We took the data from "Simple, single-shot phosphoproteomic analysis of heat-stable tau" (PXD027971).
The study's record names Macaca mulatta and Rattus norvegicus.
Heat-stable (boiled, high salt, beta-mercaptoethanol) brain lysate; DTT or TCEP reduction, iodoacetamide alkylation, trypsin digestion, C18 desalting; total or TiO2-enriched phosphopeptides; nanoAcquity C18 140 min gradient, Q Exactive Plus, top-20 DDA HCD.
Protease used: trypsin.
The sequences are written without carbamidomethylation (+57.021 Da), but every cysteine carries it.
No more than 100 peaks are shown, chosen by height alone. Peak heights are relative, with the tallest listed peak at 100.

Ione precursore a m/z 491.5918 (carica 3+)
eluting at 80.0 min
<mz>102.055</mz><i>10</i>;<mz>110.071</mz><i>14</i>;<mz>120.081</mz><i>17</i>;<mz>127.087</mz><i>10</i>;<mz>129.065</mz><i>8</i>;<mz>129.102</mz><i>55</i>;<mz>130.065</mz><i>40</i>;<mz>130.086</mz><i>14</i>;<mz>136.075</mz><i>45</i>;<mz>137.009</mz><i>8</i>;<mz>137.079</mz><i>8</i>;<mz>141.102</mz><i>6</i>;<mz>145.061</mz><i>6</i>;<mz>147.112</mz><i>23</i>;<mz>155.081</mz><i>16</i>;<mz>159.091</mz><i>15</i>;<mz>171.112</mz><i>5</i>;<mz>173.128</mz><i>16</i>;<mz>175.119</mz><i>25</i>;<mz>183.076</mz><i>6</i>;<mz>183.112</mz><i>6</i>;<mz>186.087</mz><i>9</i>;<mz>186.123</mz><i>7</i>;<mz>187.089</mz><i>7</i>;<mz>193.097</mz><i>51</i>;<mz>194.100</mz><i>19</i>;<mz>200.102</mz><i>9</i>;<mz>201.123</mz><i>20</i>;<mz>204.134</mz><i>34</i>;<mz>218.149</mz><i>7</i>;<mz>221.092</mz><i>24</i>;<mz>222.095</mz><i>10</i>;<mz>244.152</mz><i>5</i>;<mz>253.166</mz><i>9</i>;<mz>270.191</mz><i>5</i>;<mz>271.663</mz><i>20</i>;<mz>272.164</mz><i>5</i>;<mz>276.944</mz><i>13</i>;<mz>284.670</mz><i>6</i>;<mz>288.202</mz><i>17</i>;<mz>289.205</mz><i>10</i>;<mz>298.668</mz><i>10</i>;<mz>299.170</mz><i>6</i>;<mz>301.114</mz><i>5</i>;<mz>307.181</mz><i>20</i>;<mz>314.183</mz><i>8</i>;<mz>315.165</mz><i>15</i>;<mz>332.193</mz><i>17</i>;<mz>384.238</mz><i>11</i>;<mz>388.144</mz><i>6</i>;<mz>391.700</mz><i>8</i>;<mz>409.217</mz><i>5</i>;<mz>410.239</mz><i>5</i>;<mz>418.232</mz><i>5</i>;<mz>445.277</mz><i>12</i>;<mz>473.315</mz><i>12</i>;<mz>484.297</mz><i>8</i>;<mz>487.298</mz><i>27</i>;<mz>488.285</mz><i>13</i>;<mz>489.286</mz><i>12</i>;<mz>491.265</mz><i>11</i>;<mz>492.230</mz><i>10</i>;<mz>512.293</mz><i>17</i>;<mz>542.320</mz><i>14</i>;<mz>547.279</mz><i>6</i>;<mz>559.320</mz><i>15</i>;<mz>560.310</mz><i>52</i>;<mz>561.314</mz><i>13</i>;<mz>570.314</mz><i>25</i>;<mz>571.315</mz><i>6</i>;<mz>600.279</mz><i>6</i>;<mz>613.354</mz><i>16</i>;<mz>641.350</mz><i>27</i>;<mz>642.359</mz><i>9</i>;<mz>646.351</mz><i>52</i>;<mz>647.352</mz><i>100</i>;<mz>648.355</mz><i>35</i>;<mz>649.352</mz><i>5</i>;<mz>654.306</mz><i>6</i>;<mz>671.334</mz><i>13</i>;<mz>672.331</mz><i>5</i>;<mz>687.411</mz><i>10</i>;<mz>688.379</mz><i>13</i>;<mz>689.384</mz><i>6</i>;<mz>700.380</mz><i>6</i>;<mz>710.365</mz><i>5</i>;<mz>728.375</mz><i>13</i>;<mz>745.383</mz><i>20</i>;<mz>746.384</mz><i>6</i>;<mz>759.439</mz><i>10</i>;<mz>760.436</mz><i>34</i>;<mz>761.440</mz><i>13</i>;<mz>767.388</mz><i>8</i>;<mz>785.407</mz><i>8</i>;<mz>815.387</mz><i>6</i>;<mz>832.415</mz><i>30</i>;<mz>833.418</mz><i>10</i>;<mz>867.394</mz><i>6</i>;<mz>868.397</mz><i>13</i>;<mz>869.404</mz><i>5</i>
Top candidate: LRNWASGQDLQGK [99%]
Elemental formula: C63H101N21O20
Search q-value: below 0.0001
Species: Macaca mulatta
Precursor neutral mass: 1471.754 Da
Stretches of unproven order: L1-R2
Peak labels:
| m/z | ion |
|---|---|
| 147.112 | y1 +K |
| 204.134 | y2 +G |
| 332.193 | y3 +Q |
| 445.277 | y4 +L |
| 560.310 | y5 +D |
| 745.383 | y7 +GQ |
| 832.415 | y8 +S |
| 270.191 | b2 +LR |
| 384.238 | b3 +N |
| 570.314 | b4 +W |
| 641.350 | b5 +A |
| 728.375 | b6 +S |
| 785.407 | b7 +G |
| 129.102 | y1-H2O |
| 130.086 | y1-NH3 |
| 186.123 | y2-H2O |
| 314.183 | y3-H2O |
| 315.165 | y3-NH3 |
| 671.334 | y6-NH3 |
| 815.387 | y8-NH3 |
| 253.166 | b2-NH3 |
| 127.087 | b2-NH3++ |
| 710.365 | b6-H2O |
| 767.388 | b7-H2O |
| 542.320 | a4 |
| 613.354 | a5 |
| 299.170 | internal LQG |
| 301.114 | internal GQD |
| 388.144 | internal SGQD |
| 159.091 | imm. W |
| 561.314 | y5 isotope |
| 571.315 | b4 isotope |
| 642.359 | b5 isotope |
| 672.331 | y6-NH3 isotope |
| 746.384 | y7 isotope |
| 833.418 | y8 isotope |